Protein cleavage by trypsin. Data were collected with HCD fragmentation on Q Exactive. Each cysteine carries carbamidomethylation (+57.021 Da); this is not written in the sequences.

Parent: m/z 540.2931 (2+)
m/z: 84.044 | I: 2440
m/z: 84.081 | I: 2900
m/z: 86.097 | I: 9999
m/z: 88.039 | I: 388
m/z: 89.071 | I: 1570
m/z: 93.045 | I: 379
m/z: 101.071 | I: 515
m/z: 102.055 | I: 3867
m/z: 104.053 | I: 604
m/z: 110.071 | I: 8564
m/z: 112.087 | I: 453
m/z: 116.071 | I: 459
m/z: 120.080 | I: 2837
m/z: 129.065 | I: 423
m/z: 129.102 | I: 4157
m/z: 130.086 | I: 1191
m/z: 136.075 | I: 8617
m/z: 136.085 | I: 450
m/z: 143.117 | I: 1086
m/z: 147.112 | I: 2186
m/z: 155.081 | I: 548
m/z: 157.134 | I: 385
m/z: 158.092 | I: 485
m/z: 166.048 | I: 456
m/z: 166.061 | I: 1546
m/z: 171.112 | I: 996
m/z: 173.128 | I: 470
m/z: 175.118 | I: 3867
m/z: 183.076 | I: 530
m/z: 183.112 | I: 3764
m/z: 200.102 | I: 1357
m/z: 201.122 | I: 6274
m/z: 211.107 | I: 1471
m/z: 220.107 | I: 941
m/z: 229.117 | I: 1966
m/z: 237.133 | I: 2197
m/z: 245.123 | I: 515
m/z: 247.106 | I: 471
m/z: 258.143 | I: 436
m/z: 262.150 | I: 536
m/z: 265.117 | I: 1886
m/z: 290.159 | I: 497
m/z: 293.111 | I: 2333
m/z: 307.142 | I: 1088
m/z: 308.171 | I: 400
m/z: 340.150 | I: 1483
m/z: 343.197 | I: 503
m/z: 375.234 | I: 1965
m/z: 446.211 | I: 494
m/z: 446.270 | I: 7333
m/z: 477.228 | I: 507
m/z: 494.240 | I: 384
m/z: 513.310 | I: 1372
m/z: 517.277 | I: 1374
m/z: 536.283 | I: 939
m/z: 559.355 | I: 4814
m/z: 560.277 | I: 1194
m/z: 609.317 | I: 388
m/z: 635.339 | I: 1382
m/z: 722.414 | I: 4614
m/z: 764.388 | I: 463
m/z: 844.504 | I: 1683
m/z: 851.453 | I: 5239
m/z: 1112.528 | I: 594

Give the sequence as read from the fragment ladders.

The 2+ precursor at m/z 540.2931 corresponds to a neutral mass of 1078.572 Da.

The y ions, taken from the C-terminus, build up from water plus a proton (19.018):
y1 175.118: +156.100 = R
y2 262.150: +87.032 = S
y3 375.234: +113.084 = L/I
y4 446.270: +71.036 = A
y5 559.355: +113.085 = L/I
y6 722.414: +163.059 = Y
y7 851.453: +129.039 = E
The gap from the last y ion to the whole peptide (MH+) is 228.13, which corresponds to tentatively D + L/I, or E + V, order unknown

These singly charged ions give only part of the sequence: [228.13 Da]EYLALSR. Leu and Ile weigh the same, so both are written L.

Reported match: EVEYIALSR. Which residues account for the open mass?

- EV: calculated 228.111, observed 228.13
Calculated mass 1078.566 Da; observed 1078.572 Da.

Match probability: 90%
Annotated peaks: y1 = 175.12, y2 = 262.15, y3 = 375.23, y4 = 446.27, y5 = 559.36, y6 = 722.41, y7 = 851.45, b2 = 229.12, y1-NH3 = 158.09, y2-NH3 = 245.12, b2-H2O = 211.11, b3-H2O = 340.15, a1 = 102.06, a2 = 201.12, int. EY-CO = 265.12, int. EY = 293.11, imm. E-H2O = 84.04, imm. L/I = 86.10, imm. R-NH3 = 112.09, imm. Y = 136.08